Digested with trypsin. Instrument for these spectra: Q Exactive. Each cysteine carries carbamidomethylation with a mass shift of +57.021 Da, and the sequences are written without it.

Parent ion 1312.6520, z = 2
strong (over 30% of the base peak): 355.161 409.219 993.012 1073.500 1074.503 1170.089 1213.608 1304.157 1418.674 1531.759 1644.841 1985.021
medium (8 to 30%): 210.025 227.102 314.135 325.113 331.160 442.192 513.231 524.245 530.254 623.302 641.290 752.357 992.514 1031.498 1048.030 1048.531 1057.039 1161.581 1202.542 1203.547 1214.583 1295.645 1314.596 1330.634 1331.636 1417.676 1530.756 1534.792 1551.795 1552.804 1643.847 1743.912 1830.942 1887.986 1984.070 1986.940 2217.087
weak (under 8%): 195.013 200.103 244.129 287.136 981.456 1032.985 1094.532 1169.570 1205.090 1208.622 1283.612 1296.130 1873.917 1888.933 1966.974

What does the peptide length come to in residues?
The peptide has 24 residues.

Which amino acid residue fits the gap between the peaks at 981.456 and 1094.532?
Peak-to-peak difference 113.076; matches leucine or isoleucine (L/I), residue mass 113.084.

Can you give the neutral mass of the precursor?
The expression (m/z − 1.00728) × 2 evaluates to 2623.289 Da.

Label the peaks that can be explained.
* 200.103 = b2
* 244.129 = internal GSV
* 287.136 = b3
* 314.135 = internal SPE
* 355.161 = internal PEQ
* 409.219 = y3
* 442.192 = internal QSPE
* 513.231 = b5
* 524.245 = y4
* 623.302 = y5
* 641.290 = b6
* 752.357 = y6
* 981.456 = b10
* 992.514 = y18^2+
* 1048.030 = y19-NH3^2+
* 1048.531 = y19-NH3^2+ isotope
* 1073.500 = y9
* 1074.503 = y9 isotope
* 1094.532 = b11
* 1169.570 = y21^2+
* 1202.542 = y10
* 1203.547 = y10 isotope
* 1304.157 = parent-NH3^2+
* 1330.634 = y11
* 1331.636 = y11 isotope
* 1417.676 = y12
* 1418.674 = y12 isotope
* 1530.756 = y13
* 1531.759 = y13 isotope
* 1534.792 = b15-NH3
* 1551.795 = b15
* 1643.847 = y14
* 1644.841 = y14 isotope
* 1966.974 = y18-NH3

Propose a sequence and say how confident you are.
#1 AQSPEQPGSVILSKEPSHEVDFSR | 0.99